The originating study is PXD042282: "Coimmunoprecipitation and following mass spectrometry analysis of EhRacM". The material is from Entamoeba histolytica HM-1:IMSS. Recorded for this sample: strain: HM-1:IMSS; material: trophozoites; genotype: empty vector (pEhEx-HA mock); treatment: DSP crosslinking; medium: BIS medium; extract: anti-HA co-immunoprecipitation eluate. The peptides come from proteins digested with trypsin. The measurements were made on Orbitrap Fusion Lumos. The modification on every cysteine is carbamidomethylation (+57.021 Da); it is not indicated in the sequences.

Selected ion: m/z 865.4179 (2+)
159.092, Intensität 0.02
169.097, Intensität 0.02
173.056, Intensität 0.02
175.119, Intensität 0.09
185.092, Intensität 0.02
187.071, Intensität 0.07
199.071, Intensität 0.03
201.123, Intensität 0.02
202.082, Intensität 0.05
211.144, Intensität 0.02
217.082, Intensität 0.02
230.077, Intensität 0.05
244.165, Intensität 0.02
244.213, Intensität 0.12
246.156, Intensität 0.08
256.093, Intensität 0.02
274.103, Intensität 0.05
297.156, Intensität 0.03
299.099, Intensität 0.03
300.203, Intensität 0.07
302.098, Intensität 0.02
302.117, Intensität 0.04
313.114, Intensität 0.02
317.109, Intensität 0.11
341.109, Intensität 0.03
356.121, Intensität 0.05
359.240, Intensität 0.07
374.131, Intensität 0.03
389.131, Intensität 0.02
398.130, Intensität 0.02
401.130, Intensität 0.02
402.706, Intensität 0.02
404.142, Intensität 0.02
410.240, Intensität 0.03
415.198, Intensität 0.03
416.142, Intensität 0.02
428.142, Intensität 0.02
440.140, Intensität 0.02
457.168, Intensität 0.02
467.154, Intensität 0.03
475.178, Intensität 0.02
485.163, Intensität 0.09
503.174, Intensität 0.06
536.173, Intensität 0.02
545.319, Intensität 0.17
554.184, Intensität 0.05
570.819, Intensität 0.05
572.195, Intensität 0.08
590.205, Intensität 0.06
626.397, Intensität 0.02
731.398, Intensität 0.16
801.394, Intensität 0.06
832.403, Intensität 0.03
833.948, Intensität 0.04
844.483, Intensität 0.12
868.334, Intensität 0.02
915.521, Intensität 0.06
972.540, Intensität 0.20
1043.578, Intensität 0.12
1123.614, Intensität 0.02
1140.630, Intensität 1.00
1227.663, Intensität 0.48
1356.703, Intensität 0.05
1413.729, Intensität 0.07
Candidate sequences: {"SGGDGESPAGALWWLAR": "secure"}
Modified residues: none
Molecular formula: C77H112N22O24
Theoretical neutral mass: 1728.8220 Da
Error: -0.4 ppm
Intensity explained: 82%
Source protein: Calcium-regulated actin-bundling protein C-terminal domain-containing protein (EHI_189930, C4M711)
Protein's organism: Entamoeba histolytica
Neutral mass: 1728.821 Da
Assignments: 159.092 = immonium W, 169.097 = int. PA, 173.056 = int. GD, 175.119 = y1, 185.092 = int. SP, 187.071 = int. GE, 199.071 = int. ES-18, 202.082 = b3, 217.082 = int. ES, 230.077 = int. GGD, 246.156 = y2, 256.093 = int. GES-18, 274.103 = int. GES, 297.156 = int. PAGA, 299.099 = b4-18, 302.098 = int. DGE, 317.109 = b4, 356.121 = b5-18, 359.240 = y3, 374.131 = b5, 389.131 = int. DGES, 410.240 = int. PAGAL, 475.178 = a6, 485.163 = b6-18, 503.174 = b6, 545.319 = y4, 570.819 = y10(2+), 572.195 = b7-18, 590.205 = b7, 731.398 = y5, 844.483 = y6, 915.521 = y7, 972.540 = y8, 1043.578 = y9, 1123.614 = y10-17, 1140.630 = y10, 1227.663 = y11, 1356.703 = y12, 1413.729 = y13